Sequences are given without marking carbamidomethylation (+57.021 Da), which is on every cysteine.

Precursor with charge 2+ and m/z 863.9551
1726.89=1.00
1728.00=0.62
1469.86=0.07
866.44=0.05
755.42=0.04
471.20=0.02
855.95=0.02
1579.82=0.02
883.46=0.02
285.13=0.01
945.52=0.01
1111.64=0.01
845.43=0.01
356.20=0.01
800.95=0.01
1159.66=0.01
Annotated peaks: 285.13: b2 | 471.20: b4 | 755.42: y6 | 866.44: y7-17 | 883.46: y7 | 1579.82: y13 | 1726.89: parent
Assignment: FHADFLLQHVK[Lactyl]GSR [doubtful, 35%]
Measured neutral mass: 1725.896 Da

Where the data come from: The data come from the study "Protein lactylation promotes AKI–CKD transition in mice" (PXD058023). The biological source of the sample is Mus musculus. The sample: material: kidney. Digested with trypsin. These spectra were measured on timsTOF Pro. Processing: isotope clusters collapsed and converted to charge 1; other peaks left as measured.